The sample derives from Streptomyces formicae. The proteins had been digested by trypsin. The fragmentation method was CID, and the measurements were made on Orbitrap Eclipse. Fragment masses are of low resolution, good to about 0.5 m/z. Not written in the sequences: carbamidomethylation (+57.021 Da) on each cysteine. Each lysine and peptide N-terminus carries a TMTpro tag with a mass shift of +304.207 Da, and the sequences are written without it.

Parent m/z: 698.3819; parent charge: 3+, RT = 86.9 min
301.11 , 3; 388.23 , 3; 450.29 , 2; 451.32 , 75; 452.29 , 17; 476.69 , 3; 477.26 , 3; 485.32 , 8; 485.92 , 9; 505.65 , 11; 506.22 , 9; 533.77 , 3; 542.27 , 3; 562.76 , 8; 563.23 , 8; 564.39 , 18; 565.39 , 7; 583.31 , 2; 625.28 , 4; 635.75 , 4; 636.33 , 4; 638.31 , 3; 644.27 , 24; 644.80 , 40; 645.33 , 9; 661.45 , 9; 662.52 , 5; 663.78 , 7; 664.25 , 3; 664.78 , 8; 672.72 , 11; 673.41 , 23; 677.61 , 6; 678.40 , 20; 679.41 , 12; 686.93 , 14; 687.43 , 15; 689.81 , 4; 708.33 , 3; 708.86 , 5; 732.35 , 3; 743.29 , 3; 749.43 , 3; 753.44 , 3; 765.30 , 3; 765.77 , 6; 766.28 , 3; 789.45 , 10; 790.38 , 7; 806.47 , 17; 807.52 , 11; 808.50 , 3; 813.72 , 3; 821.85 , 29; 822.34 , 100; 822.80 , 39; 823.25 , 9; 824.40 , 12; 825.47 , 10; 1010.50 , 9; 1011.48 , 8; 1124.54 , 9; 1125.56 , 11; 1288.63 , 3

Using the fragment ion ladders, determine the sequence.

The neutral mass is 2092.124 Da for the 3+ precursor at m/z 698.3819.

For the y series, read from the C-terminus and start from water plus a proton (19.018):
y1 451.32: +432.30 = K(+304.21)
y2 564.39: +113.07 = L/I
y3 678.40: +114.01 = N
y4 749.43: +71.03 = A
y5 806.47: +57.04 = G
What remains between the final y ion and the whole peptide (MH+)? 1286.66 = an unread stretch

b fragments, read from the N-terminus, starting with one proton (1.007):
b(n) 638.31: +637.30 = a gap that could be F + W, or M(+15.99) + W, after taking off the terminal +304.21
b(n) 753.44: +115.13 = D
b(n) 824.40: +70.96 = A
b(n) 1010.50: +186.10 = W
b(n) 1124.54: +114.04 = N

b 1124.54 plus y 806.47 differs from the neutral mass plus two protons by 163.13 = Y

The steps fix [637.30]DAWNYGANLK, where a mass stands for residues that they leave open. I and L are not distinguished.

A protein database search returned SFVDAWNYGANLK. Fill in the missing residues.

637.30: [+304.2071]-SFV, 637.376 by calculation
The peptide's calculated mass is 2092.124 Da.

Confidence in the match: very strong, 99%
Assignments:
y1	451.32
y1 M+1	452.29
y6^2+	485.32
b6^2+	505.65
y7^2+	542.27
b7^2+	562.76
y2	564.39
y2 M+1	565.39
b3	638.31
b8^2+	644.80
y3-NH3	661.45
y3-NH3 M+1	662.52
b9-H2O^2+	663.78
b9^2+	672.72
y3	678.40
y3 M+1	679.41
b10^2+	708.33
y4	749.43
b4	753.44
b11^2+	765.30
y5-NH3	789.45
y5	806.47
y5 M+1	807.52
b12^2+	822.34
b5	824.40
b6	1010.50
b7	1124.54